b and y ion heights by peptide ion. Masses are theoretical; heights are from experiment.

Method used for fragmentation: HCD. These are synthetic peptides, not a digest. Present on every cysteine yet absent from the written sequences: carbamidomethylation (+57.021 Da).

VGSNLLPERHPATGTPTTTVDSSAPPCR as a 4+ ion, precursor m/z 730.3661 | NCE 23
[157.0972, 0.6] (b2)|[175.1190, 1.4] (y1)|[265.1312, 19.8] (y4++)|[300.6497, 2.1] (y5++)|[344.1658, 0.4] (y6++)|
[387.6818, 0.5] (y7++)|[432.2024, 5.9] (y3)|[471.2562, 1.0] (b5)|[494.7295, 0.4] (y9++)|[529.2551, 100.0] (y4)|
[543.2899, 0.6] (b16+++)|[545.2533, 0.5] (y10++)|[552.3015, 0.4] (b10++)|[576.9724, 3.9] (b17+++)|[584.3402, 2.4] (b6)|
[600.2922, 21.1] (y5)|[610.6550, 0.4] (b18+++)|[636.3464, 0.4] (b12++)|[644.3376, 1.3] (b19+++)|[677.3604, 2.1] (b20+++)|
[687.3243, 14.8] (y6)|[715.3810, 0.6] (b14++)|[715.7027, 12.3] (b21+++)|[744.7134, 4.9] (b22+++)|[765.9048, 12.1] (b15++)|
[774.3563, 13.8] (y7)|[810.4356, 0.4] (b8)|[864.9550, 14.1] (b17++)|[889.3832, 30.6] (y8)|[915.4789, 13.8] (b18++)|
[966.0027, 20.3] (b19++)|[988.4517, 2.9] (y9)|[1015.5369, 7.0] (b20++)|[1073.0504, 7.1] (b21++)|[1089.4994, 0.6] (y10)|
[1103.5956, 1.5] (b10)|[1116.5664, 1.2] (b22++)|[1160.0824, 0.6] (b23++)|[1190.5470, 0.4] (y11)|[1195.6010, 5.0] (b24++)|
[1530.8024, 0.6] (b15)

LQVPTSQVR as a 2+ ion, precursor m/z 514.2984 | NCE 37
[175.1190, 5.7] (y1)|[242.1499, 66.9] (b2)|[274.1874, 1.0] (y2)|[341.2183, 3.7] (b3)|[344.1928, 8.3] (y6++)|
[393.7271, 0.4] (y7++)|[402.2459, 1.1] (y3)|[489.2780, 3.9] (y4)|[590.3256, 7.0] (y5)|[687.3784, 100.0] (y6)|
[786.4468, 31.6] (y7)|[914.5054, 0.9] (y8)

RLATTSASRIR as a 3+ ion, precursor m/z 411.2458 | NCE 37
[175.1190, 100.0] (y1)|[270.1924, 11.2] (b2)|[288.2030, 11.6] (y2)|[301.6903, 4.5] (y5++)|[341.2296, 19.6] (b3)|
[442.2773, 20.2] (b4)|[446.2540, 7.5] (y8++)|[472.7672, 9.1] (b9++)|[481.7725, 20.6] (y9++)|[538.3146, 17.4] (y10++)|
[543.3250, 12.6] (b5)|[602.3733, 6.1] (y5)|[630.3569, 10.7] (b6)

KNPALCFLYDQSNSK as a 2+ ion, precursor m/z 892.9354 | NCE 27
[147.1128, 11.2] (y1)|[234.1448, 11.5] (y2)|[243.1452, 33.7] (b2)|[348.1878, 6.9] (y3)|[411.2350, 7.7] (b4)|
[421.1880, 3.6] (y7++)|[435.2198, 12.0] (y4)|[524.3191, 20.9] (b5)|[563.2784, 29.1] (y5)|[678.3053, 23.6] (y6)|
[684.3497, 4.9] (b6)|[771.8665, 79.4] (y13++)|[776.3666, 5.6] (b13++)|[819.8827, 5.0] (b14++)|[828.8879, 22.5] (y14++)|
[831.4182, 5.0] (b7)|[841.3687, 36.9] (y7)|[944.5023, 17.0] (b8)|[954.4527, 29.3] (y8)|[1101.5211, 29.9] (y9)|
[1107.5656, 5.2] (b9)|[1222.5925, 14.2] (b10)|[1261.5518, 61.4] (y10)|[1350.6511, 4.5] (b11)|[1374.6359, 34.6] (y11)|
[1445.6730, 11.1] (y12)|[1542.7257, 100.0] (y13)|[1656.7687, 11.1] (y14)

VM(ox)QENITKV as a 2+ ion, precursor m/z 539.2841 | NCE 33
[118.0863, 4.8] (y1)|[246.1812, 80.3] (y2)|[247.1111, 48.8] (b2)|[347.2289, 43.9] (y3)|[375.1697, 13.8] (b3)|
[416.2322, 2.0] (y7++)|[460.3130, 11.1] (y4)|[480.7446, 3.3] (b8++)|[489.7499, 27.9] (y8++)|[504.2122, 11.8] (b4)|
[574.3559, 30.5] (y5)|[618.2552, 17.3] (b5)|[703.3985, 33.6] (y6)|[731.3392, 17.6] (b6)|[831.4570, 100.0] (y7)|
[960.4819, 4.0] (b8)|[978.4924, 34.4] (y8)

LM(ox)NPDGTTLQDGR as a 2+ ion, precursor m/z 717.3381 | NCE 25
[175.1190, 13.6] (y1)|[232.1404, 18.5] (y2)|[261.1267, 60.9] (b2)|[347.1674, 24.1] (y3)|[375.1697, 49.2] (b3)|
[475.2259, 16.4] (y4)|[530.2569, 12.0] (y10++)|[587.2784, 37.1] (y11++)|[588.3100, 9.5] (y5)|[660.7961, 11.2] (y12++)|
[689.3577, 17.9] (y6)|[790.4053, 3.9] (y7)|[847.4268, 23.5] (y8)|[959.4503, 3.4] (b9)|[962.4537, 19.4] (y9)|
[1059.5065, 100.0] (y10)|[1173.5494, 75.4] (y11)

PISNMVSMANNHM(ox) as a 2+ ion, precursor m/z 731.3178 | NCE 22
[166.0532, 71.2] (y1)|[211.1441, 38.0] (b2)|[298.1761, 20.7] (b3)|[303.1122, 12.3] (y2)|[412.2191, 13.1] (b4)|
[543.2595, 39.7] (b5)|[602.2351, 32.8] (y5)|[642.3279, 55.6] (b6)|[648.7948, 18.7] (b12++)|[729.3600, 10.3] (b7)|
[733.2756, 30.4] (y6)|[820.3076, 100.0] (y7)|[919.3760, 58.9] (y8)|[1050.4165, 15.5] (y9)|[1164.4595, 21.5] (y10)|
[1251.4915, 71.2] (y11)

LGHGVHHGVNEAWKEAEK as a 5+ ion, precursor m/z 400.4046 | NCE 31
[147.1128, 94.9] (y1)|[171.1128, 15.9] (b2)|[246.7980, 7.2] (b7+++)|[265.8051, 2.2] (b8+++)|[276.1554, 31.8] (y2)|
[301.1639, 8.5] (b6++)|[302.6687, 12.1] (y5++)|[308.1717, 22.1] (b3)|[347.1925, 61.1] (y3)|[365.1932, 16.4] (b4)|
[369.6934, 30.3] (b7++)|[395.7083, 39.2] (y6++)|[398.2041, 87.5] (b8++)|[431.2269, 42.1] (y7++)|[447.7383, 28.6] (b9++)|
[464.2616, 15.2] (b5)|[466.5651, 11.0] (y12+++)|[476.2351, 100.0] (y4)|[495.7482, 20.4] (y8++)|[504.7597, 68.1] (b10++)|
[512.2514, 3.1] (y13+++)|[551.2745, 3.6] (b15+++)|[552.7697, 9.0] (y9++)|[564.2814, 4.8] (y15+++)|[569.2811, 31.0] (b11++)|
[601.3205, 30.3] (b6)|[604.3301, 88.8] (y5)|[630.8146, 11.8] (y11++)|[699.3441, 10.6] (y12++)|[738.3794, 3.7] (b7)|
[790.4094, 30.8] (y6)|[795.4009, 4.2] (b8)|[861.4465, 12.8] (y7)|[1104.5320, 3.3] (y9)

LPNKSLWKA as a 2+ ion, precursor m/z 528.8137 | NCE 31
[211.1441, 7.2] (b2)|[218.1499, 29.1] (y2)|[404.2292, 4.1] (y3)|[472.2716, 100.0] (y8++)|[484.2898, 7.4] (b8++)|
[540.3140, 7.8] (b5)|[604.3453, 8.9] (y5)|[653.3981, 5.5] (b6)|[732.4403, 9.9] (y6)|[839.4774, 15.1] (b7)|
[846.4832, 22.1] (y7)|[943.5359, 22.9] (y8)

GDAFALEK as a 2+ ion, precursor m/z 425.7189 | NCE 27
[147.1128, 37.8] (y1)|[173.0557, 40.6] (b2)|[244.0928, 22.4] (b3)|[276.1554, 20.5] (y2)|[304.1761, 7.2] (y5++)|
[339.6947, 5.3] (y6++)|[389.2395, 21.7] (y3)|[460.2766, 100.0] (y4)|[607.3450, 80.6] (y5)|[678.3821, 92.5] (y6)

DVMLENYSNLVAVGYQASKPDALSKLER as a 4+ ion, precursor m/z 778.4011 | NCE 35
[175.1190, 15.8] (y1)|[215.1026, 69.5] (b2)|[249.1571, 1.0] (y6+++)|[304.1616, 3.4] (y2)|[346.1431, 38.3] (b3)|
[408.7505, 1.3] (y7++)|[415.2383, 2.1] (y11+++)|[417.2456, 6.3] (y3)|[459.2272, 6.7] (b4)|[514.7904, 6.6] (y9++)|
[545.3406, 4.1] (y4)|[554.9651, 2.5] (y15+++)|[578.8379, 5.8] (y10++)|[587.9880, 1.8] (y16+++)|[588.2698, 4.2] (b5)|
[622.3539, 4.1] (y11++)|[632.3726, 11.8] (y5)|[657.8724, 8.3] (y12++)|[702.3127, 2.9] (b6)|[721.9017, 6.5] (y13++)|
[745.4567, 3.9] (y6)|[803.4334, 7.7] (y14++)|[816.4938, 26.2] (y7)|[831.9441, 36.4] (y15++)|[865.3760, 4.5] (b7)|
[881.4783, 19.9] (y16++)|[916.9969, 39.3] (y17++)|[922.4871, 1.1] (y25+++)|[931.5208, 5.1] (y8)|[966.5311, 20.6] (y18++)|
[1023.0731, 6.1] (y19++)|[1028.5735, 100.0] (y9)|[1080.0946, 3.7] (y20++)|[1123.6106, 6.3] (y21++)|[1156.6685, 12.5] (y10)|
[1179.5350, 3.3] (b10)|[1243.7004, 21.3] (y11)|[1262.1637, 1.1] (y23++)|[1314.7375, 19.2] (y12)|[1442.7961, 5.7] (y13)|
[1605.8595, 1.8] (y14)|[1662.8810, 7.2] (y15)|[1761.9493, 2.4] (y16)|[1832.9865, 1.5] (y17)

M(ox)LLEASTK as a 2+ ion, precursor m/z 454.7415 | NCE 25
[147.1128, 3.6] (y1)|[248.1605, 4.3] (y2)|[261.1267, 27.5] (b2)|[324.6818, 2.8] (y6++)|[335.1925, 10.4] (y3)|
[374.2108, 15.1] (b3)|[406.2296, 16.3] (y4)|[503.2534, 0.9] (b4)|[535.2722, 46.7] (y5)|[648.3563, 100.0] (y6)|
[761.4404, 15.6] (y7)

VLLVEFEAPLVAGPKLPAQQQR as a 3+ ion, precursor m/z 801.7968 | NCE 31
[175.1190, 4.5] (y1)|[213.1598, 100.0] (b2)|[303.1775, 1.2] (y2)|[326.2438, 57.0] (b3)|[425.3122, 7.3] (b4)|
[431.2361, 1.6] (y3)|[533.3118, 0.8] (y9++)|[554.3548, 2.2] (b5)|[559.2947, 0.9] (y4)|[561.8226, 2.5] (y10++)|
[597.3411, 5.9] (y11++)|[630.3318, 0.9] (y5)|[646.8753, 7.2] (y12++)|[701.4232, 1.0] (b6)|[727.3846, 20.0] (y6)|
[751.9437, 54.1] (y14++)|[787.4623, 35.4] (y15++)|[840.4686, 4.4] (y7)|[851.9836, 31.8] (y16++)|[925.5178, 50.1] (y17++)|
[990.0391, 69.7] (y18++)|[1039.5732, 37.0] (y19++)|[1065.6163, 7.7] (y9)|[1096.1154, 17.4] (y20++)|[1122.6378, 14.9] (y10)|
[1193.6749, 15.8] (y11)|[1292.7433, 4.0] (y12)|[1405.8274, 1.7] (y13)|[1502.8801, 7.5] (y14)